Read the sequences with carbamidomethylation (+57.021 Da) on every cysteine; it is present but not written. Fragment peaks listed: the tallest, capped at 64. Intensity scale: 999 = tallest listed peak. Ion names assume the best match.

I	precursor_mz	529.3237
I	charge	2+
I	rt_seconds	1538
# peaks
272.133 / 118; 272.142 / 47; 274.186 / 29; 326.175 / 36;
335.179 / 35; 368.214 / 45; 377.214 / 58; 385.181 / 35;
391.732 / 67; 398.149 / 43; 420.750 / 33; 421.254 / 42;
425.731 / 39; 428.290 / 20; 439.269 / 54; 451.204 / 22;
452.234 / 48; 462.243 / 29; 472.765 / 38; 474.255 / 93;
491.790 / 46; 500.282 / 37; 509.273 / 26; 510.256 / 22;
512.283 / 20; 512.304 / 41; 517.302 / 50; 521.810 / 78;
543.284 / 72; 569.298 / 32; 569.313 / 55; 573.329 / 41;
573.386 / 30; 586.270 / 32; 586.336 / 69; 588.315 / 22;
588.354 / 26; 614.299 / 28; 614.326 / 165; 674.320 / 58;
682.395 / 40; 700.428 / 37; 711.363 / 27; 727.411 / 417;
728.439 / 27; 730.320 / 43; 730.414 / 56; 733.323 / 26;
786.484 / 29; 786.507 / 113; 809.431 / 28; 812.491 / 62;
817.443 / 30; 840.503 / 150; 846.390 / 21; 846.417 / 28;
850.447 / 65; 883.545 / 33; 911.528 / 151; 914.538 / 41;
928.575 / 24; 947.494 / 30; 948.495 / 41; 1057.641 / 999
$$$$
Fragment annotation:
786.507 → y8
272.133 → b2 +RN[Deamidated]
543.284 → b5 +LTG
614.326 → b6 +A
727.411 → b7 +I
840.503 → b8 +I
420.750 → b8^2
911.528 → b9 +A
1057.641 → prec
Putative peptide: RN[Deamidated]LTGAIIAK (very strong, 99%)
Mods: deamidation on N2
Matched intensity: 50%
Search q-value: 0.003
Source protein: Nucleoside diphosphate kinase (ndk, Q57E46)
Taxon: Brucella abortus
Precursor neutral mass: 1056.633 Da
Residues whose order the peaks leave open: R1-N2, L3-G5

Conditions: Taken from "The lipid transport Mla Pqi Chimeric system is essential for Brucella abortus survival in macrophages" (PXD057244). Organism(s): Brucella abortus. Recorded for this sample: material: cell lysate; extract: Strep-tag affinity pull-down of MpcA (MagStrep XT beads). The protein sample was treated with trypsin for digestion. Mass spectrometer used: timsTOF Pro.